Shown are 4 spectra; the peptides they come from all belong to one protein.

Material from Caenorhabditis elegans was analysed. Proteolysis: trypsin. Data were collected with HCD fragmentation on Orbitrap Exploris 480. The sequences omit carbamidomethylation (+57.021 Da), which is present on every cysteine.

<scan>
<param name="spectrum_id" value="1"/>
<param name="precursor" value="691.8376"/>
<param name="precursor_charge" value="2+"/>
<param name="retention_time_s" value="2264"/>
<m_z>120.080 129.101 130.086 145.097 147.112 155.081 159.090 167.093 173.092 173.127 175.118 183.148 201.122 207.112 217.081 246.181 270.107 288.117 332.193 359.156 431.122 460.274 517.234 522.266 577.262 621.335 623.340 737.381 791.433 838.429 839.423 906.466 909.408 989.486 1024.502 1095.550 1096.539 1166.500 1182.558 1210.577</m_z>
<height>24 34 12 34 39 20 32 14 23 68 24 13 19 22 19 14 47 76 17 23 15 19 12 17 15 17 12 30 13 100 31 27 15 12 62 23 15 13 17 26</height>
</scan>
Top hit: ATDAWTNYDVVK
Estimated probability: 90%
Annotated peaks:
* 147.112 = y1
* 246.181 = y2
* 460.274 = y4
* 623.340 = y5
* 737.381 = y6
* 838.429 = y7
* 1024.502 = y8
* 1095.550 = y9
* 1210.577 = y10
* 173.092 = b2
* 288.117 = b3
* 359.156 = b4
* 129.101 = y1-H2O
* 130.086 = y1-NH3
* 155.081 = b2-H2O
* 270.107 = b3-H2O
* 145.097 = a2
* 217.081 = internal TD
* 159.090 = imm(W)

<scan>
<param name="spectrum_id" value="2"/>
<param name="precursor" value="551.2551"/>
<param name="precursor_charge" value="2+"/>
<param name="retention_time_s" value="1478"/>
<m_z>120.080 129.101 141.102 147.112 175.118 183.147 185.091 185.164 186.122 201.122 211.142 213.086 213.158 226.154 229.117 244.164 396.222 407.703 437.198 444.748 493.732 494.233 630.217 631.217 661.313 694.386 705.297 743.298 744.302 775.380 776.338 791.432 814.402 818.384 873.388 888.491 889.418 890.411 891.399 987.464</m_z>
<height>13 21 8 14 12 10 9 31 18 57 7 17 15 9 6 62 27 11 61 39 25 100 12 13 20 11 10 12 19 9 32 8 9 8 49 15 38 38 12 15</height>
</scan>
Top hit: DIPDDEIER
Estimated probability: 98%
Annotated peaks:
* 175.118 = y1
* 661.313 = y5
* 776.338 = y6
* 873.388 = y7
* 437.198 = y7++
* 229.117 = b2
* 201.122 = a2

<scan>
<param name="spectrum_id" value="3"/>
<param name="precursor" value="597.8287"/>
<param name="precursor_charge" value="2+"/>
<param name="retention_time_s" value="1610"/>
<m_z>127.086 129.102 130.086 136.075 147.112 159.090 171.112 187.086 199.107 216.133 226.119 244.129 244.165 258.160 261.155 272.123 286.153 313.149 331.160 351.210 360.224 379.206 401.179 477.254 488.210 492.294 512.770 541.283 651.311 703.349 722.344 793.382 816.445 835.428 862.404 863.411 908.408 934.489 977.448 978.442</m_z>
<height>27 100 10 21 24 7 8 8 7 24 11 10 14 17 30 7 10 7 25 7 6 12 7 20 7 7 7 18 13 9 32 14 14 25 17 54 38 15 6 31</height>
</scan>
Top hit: IGAHIDDIVNK
Estimated probability: 99%
Annotated peaks:
* 147.112 = y1
* 261.155 = y2
* 360.224 = y3
* 703.349 = y6
* 816.445 = y7
* 477.254 = y8++
* 512.770 = y9++
* 541.283 = y10++
* 171.112 = b2
* 379.206 = b4
* 492.294 = b5
* 722.344 = b7
* 835.428 = b8
* 934.489 = b9
* 129.102 = y1-H2O
* 130.086 = y1-NH3
* 244.129 = y2-NH3
* 286.153 = y5-NH3++
* 351.210 = a4

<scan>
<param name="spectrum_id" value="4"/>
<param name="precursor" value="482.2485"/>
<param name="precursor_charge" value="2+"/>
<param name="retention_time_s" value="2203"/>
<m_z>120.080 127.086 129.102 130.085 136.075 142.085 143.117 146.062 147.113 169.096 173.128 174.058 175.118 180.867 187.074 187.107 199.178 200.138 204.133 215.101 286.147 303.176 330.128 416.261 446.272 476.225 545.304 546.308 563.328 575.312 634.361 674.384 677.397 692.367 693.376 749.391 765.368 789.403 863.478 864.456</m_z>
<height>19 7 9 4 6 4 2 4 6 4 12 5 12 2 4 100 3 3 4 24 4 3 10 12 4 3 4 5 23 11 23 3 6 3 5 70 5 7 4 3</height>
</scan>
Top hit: DVDAFLQR
Estimated probability: 99%
Annotated peaks:
* 175.118 = y1
* 303.176 = y2
* 416.261 = y3
* 563.328 = y4
* 634.361 = y5
* 749.391 = y6
* 215.101 = b2
* 330.128 = b3
* 286.147 = y2-NH3
* 187.107 = a2
* 120.080 = imm(F)

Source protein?
Condensin complex subunit dpy-26 (dpy-26, G5EGE9).

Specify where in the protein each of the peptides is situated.
IGAHIDDIVNK (54-64), DVDAFLQR (207-214), ATDAWTNYDVVK (534-545), DIPDDEIER (796-804).

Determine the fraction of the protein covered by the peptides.
covered=40; length=1263 residues; coverage=3%